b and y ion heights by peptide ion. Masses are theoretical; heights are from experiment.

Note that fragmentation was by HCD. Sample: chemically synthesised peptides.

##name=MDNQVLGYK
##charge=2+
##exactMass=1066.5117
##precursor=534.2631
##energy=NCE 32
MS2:
147.1128 = 32 (y1+)
247.0747 = 58 (b2+)
310.1761 = 20 (y2+)
354.2080 = 1 (y6++)
361.1176 = 15 (b3+)
367.1976 = 92 (y3+)
411.2294 = 3 (y7++)
468.7429 = 1 (y8++)
480.2816 = 85 (y4+)
489.1762 = 16 (b4+)
579.3501 = 52 (y5+)
588.2446 = 9 (b5+)
701.3287 = 1 (b6+)
707.4086 = 21 (y6+)
758.3502 = 1 (b7+)
821.4516 = 72 (y7+)
921.4135 = 1 (b8+)
936.4785 = 100 (y8+)

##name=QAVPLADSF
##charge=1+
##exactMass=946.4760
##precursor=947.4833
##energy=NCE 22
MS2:
200.1030 = 1 (b2+)
253.1183 = 1 (y2+)
299.1714 = 5 (b3+)
396.2242 = 1 (b4+)
439.1823 = 1 (y4+)
509.3082 = 4 (b5+)
552.2664 = 1 (y5+)
580.3453 = 8 (b6+)
649.3192 = 100 (y6+)
695.3723 = 5 (b7+)
748.3876 = 7 (y7+)
782.4043 = 5 (b8+)
819.4247 = 1 (y8+)

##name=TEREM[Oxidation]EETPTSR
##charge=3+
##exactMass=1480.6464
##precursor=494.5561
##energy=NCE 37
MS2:
175.1190 = 11 (y1+)
230.6293 = 25 (y4++)
231.0975 = 5 (b2+)
262.1510 = 8 (y2+)
332.1420 = 7 (b5++)
363.1987 = 22 (y3+)
387.1987 = 6 (b3+)
396.6633 = 4 (b6++)
460.2514 = 100 (y4+)
516.2413 = 8 (b4+)
561.2991 = 25 (y5+)
626.2853 = 3 (y10++)
663.2767 = 13 (b5+)
690.3417 = 5 (y6+)
792.3193 = 17 (b6+)
819.3843 = 5 (y7+)
921.3618 = 9 (b7+)

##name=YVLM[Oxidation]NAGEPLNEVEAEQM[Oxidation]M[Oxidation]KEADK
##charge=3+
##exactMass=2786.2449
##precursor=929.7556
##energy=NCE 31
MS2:
147.1128 = 16 (y1+)
262.1397 = 11 (y2+)
263.1390 = 81 (b2+)
333.1768 = 17 (y3+)
376.2231 = 24 (b3+)
462.2195 = 10 (y4+)
523.2585 = 16 (b4+)
708.3385 = 10 (b6+)
842.3636 = 23 (y14++)
884.3852 = 11 (y7+)
894.4026 = 19 (b8+)
947.4321 = 100 (y16++)
1011.9534 = 12 (y17++)
1040.4641 = 50 (y18++)
1075.9827 = 14 (y19++)
1133.0042 = 18 (y20++)
1206.5219 = 14 (y21++)
1212.5236 = 17 (y10+)
1263.5635 = 11 (b22++)
1341.5660 = 21 (y11+)

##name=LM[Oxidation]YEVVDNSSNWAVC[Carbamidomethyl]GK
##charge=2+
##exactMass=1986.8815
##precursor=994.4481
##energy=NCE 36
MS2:
147.1128 = 4 (y1+)
204.1343 = 17 (y2+)
261.1267 = 64 (b2+)
364.1649 = 100 (y3+)
424.1901 = 22 (b3+)
463.2333 = 39 (y4+)
534.2704 = 37 (y5+)
553.2327 = 22 (b4+)
652.3011 = 4 (b5+)
720.3497 = 25 (y6+)
834.3927 = 10 (y7+)
921.4247 = 12 (y8+)
1008.4567 = 8 (y9+)
1122.4996 = 11 (y10+)
1237.5266 = 13 (y11+)
1336.5950 = 13 (y12+)
1435.6635 = 4 (y13+)